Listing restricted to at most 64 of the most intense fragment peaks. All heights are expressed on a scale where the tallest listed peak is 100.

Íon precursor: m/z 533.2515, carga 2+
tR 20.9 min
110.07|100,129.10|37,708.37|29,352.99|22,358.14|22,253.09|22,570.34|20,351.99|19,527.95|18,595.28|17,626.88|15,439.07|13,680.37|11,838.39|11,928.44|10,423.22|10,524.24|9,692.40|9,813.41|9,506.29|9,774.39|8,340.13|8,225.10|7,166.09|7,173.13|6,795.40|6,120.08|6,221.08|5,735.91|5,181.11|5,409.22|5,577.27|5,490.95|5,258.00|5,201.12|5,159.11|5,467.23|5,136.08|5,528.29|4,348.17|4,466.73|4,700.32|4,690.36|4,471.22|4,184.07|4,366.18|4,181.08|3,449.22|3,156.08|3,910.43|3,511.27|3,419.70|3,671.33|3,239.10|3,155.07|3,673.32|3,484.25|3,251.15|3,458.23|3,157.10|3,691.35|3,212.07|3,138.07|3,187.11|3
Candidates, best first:
- HDLTQIHSD - 0.99
PTMs: none | Monoisotopic mass: 1064.4887 Da | Error: -0.2 ppm | Explained intensity: 52% | Cleavages seen: 8 of 8 | Protein's organism: Homo sapiens | Neutral mass: 1064.488 Da | Stretches of unproven order: none
Interpreted peaks:
110.07|100 imm(H),129.10|37 n/a,708.37|29 b6,352.99|22 n/a,358.14|22 y3,253.09|22 b2,570.34|20 n/a,351.99|19 n/a,527.95|18 n/a,595.28|17 b5,626.88|15 n/a,439.07|13 n/a,680.37|11 a6,838.39|11 n/a,928.44|10 y8,423.22|10 b7^2,524.24|9 parent-18^2,692.40|9 n/a,813.41|9 y7,506.29|9 n/a,774.39|8 n/a,340.13|8 y3-18,225.10|7 a2,166.09|7 n/a,173.13|6 n/a,795.40|6 y7-18,120.08|6 n/a,221.08|5 y2,735.91|5 n/a,181.11|5 n/a,409.22|5 n/a,577.27|5 b5-18,490.95|5 n/a,258.00|5 n/a,201.12|5 n/a,159.11|5 n/a,467.23|5 b4,136.08|5 n/a,528.29|4 n/a,348.17|4 b3-18,466.73|4 b8^2,700.32|4 y6,690.36|4 b6-18,471.22|4 y4,184.07|4 n/a,366.18|4 b3,181.08|3 n/a,449.22|3 b4-18,156.08|3 n/a,910.43|3 y8-18,511.27|3 n/a,419.70|3 n/a,671.33|3 n/a,239.10|3 n/a,155.07|3 n/a,673.32|3 n/a,484.25|3 n/a,251.15|3 internal IH,458.23|3 internal DLTQ,157.10|3 n/a,691.35|3 b6-17,212.07|3 n/a,138.07|3 n/a,187.11|3 n/a

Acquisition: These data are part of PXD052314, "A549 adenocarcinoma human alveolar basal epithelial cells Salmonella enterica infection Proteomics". The study's record names Escherichia coli and Homo sapiens. Sample details: strain: A549; material: cells. These are peptides measured without any protease digest. The peptide ions were fragmented by HCD; the mass spectrometer was Orbitrap Exploris 480.